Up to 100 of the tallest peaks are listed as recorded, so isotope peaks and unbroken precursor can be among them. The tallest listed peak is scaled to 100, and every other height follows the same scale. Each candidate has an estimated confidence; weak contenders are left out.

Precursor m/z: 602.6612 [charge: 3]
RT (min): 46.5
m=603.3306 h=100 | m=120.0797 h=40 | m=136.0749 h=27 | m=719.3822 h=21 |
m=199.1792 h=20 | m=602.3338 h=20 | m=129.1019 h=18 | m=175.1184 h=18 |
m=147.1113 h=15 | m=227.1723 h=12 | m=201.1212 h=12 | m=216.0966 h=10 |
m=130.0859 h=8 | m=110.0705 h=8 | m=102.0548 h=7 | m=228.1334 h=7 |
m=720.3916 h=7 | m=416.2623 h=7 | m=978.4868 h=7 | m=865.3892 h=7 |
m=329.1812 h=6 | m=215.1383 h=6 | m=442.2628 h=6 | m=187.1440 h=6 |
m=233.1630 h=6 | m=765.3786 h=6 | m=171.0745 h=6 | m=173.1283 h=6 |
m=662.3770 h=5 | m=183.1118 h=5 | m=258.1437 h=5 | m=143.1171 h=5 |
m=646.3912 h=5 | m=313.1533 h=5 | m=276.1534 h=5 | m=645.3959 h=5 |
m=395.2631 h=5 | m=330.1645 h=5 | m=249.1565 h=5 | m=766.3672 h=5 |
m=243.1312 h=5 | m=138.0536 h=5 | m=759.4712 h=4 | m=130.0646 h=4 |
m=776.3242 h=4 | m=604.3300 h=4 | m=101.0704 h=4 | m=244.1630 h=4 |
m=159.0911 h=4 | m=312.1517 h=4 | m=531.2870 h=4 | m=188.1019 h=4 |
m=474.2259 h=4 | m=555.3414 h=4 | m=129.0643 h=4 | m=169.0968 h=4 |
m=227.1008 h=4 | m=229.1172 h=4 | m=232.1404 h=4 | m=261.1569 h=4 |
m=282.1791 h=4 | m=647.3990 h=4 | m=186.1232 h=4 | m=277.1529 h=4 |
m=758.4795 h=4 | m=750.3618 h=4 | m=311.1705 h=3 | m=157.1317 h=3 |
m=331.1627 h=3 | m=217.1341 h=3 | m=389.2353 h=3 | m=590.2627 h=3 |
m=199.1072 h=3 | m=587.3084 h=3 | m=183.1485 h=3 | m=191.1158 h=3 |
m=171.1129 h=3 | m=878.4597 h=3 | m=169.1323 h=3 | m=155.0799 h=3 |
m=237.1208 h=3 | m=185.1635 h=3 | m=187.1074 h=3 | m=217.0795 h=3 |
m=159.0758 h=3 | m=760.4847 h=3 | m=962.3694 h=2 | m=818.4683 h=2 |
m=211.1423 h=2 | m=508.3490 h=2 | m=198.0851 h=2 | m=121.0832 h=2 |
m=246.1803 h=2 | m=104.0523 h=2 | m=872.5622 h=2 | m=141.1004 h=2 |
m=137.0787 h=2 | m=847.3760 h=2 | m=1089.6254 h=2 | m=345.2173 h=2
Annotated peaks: 147.1113 y1; 276.1534 y2; 389.2353 y3; 662.3770 y6; 719.3822 y7; 818.4683 y8; 216.0966 b2; 329.1812 b3; 442.2628 b4; 555.3414 b5; 129.1019 y1-H2O; 130.0859 y1-NH3; 258.1437 y2-H2O; 130.0646 y2-NH3(2+); 198.0851 b2-H2O; 311.1705 b3-H2O; 312.1517 b3-NH3; 188.1019 a2; 102.0548 E immonium; 104.0523 M immonium; 720.3916 y7+i
Hits:
#1 NTLLIMTSNVGSSVIEK	99%
Mass error: +0.7 ppm | Share of listed intensity explained: 22% | Backbone bonds with an ion: 10 of 16

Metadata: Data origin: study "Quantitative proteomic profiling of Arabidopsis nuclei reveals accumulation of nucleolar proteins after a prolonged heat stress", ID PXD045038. The sample is from Arabidopsis thaliana. Recorded for this sample: strain: Col-0; material: seedling nuclei; time: 15-day-old seedlings; medium: MS medium with 1% sucrose; extract: nuclear protein extract. Proteins were digested with trypsin. The mass spectrometer used for acquisition was Q Exactive Plus.